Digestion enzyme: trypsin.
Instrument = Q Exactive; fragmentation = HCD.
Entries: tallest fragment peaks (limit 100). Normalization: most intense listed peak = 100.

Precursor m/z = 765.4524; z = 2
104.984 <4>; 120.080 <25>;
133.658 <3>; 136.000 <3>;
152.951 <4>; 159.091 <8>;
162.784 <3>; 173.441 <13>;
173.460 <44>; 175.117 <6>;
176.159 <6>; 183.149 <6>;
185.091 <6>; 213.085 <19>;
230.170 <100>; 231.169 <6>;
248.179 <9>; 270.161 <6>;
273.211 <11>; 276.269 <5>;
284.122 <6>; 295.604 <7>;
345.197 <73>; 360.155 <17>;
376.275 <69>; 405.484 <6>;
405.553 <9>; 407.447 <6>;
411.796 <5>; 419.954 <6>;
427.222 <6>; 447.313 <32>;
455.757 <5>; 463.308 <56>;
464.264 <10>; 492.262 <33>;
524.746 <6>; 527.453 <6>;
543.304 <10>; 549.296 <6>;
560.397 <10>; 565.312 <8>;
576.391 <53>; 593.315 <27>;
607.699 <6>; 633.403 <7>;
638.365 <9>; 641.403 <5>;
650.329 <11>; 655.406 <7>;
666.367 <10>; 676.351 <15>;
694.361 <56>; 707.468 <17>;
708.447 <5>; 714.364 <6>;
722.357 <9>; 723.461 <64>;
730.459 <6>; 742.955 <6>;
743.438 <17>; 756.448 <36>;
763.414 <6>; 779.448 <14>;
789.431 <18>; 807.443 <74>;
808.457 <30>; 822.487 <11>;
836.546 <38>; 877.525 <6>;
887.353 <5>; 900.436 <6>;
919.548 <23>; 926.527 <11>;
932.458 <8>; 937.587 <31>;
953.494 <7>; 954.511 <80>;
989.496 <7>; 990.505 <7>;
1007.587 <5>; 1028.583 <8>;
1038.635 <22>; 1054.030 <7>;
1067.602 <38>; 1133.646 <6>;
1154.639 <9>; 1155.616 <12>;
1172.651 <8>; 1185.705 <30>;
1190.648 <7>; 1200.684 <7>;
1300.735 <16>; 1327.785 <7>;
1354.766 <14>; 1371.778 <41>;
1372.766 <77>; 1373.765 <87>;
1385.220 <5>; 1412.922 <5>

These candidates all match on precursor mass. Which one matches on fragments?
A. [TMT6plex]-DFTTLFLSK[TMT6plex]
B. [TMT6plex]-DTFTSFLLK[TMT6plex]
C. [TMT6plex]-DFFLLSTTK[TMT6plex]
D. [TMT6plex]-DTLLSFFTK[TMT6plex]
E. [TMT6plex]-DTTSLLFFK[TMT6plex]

A. Matching b and y ions: 16 for A, 8 for B, 6 for C, 4 for D and 4 for E.

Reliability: firm
Labelled peaks: intact tag 230.170; b6 954.511; b5 807.443; b1 345.197; y1 376.275; y4 723.461; y2 463.308; b4 694.361; y3 576.391; b7 1067.602; y5 836.546; prec-H2O^2+ 756.448; b2 492.262; y6 937.587; y8 1185.705; b3 593.315; imm. F 120.080; y7 1038.635; b5-H2O 789.431; b4-H2O 676.351; a5 779.448; a2 464.264; a4 666.367; b8 1154.639; a3 565.312